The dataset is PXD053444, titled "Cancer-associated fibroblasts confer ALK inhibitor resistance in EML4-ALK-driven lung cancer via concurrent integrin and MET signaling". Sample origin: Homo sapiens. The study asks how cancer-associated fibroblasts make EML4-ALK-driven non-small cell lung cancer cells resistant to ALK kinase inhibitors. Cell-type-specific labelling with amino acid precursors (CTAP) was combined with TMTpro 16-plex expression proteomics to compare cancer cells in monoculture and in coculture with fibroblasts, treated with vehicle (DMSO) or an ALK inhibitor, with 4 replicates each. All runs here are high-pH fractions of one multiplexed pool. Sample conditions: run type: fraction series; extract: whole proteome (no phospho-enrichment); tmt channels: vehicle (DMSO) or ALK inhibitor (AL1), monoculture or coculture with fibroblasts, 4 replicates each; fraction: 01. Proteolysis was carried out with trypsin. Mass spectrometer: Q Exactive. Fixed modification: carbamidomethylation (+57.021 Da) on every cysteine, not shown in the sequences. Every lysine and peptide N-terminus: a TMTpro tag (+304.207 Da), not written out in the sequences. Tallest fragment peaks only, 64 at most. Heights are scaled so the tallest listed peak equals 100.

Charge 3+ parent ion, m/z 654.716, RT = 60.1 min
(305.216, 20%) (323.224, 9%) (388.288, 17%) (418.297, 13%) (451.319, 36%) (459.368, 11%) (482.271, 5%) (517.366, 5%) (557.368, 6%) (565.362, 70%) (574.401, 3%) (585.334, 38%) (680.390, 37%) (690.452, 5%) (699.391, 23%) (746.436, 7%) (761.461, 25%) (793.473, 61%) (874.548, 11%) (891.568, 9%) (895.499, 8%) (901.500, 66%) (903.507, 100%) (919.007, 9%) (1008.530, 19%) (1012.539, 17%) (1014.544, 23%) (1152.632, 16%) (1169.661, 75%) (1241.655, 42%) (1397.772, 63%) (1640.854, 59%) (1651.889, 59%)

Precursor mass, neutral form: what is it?
(m/z − 1.00728) × 3 = 1961.126 Da.

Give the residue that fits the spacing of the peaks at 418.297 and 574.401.
Taking the difference yields 156.104, in agreement with arginine (R), residue mass 156.101.

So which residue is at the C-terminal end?
Lysine, K.

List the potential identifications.
* LRFGIYDIDNK (very high, 99%)

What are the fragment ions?
  305.216 intact tag
  418.297 b1
  451.319 y1
  557.368 b2-NH3
  565.362 y2
  574.401 b2
  585.334 b7++
  680.390 y3
  699.391 b9++
  761.461 b4-NH3
  793.473 y4
  874.548 b5-NH3
  891.568 b5
  1152.632 b7-NH3
  1169.661 b7
  1397.772 b9

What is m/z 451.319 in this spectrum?
The ion y1 accounts for m/z 451.319: the last residue (K), charge 1+.

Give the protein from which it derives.
Copine-1 (CPNE1, Q99829), residues 74 to 84.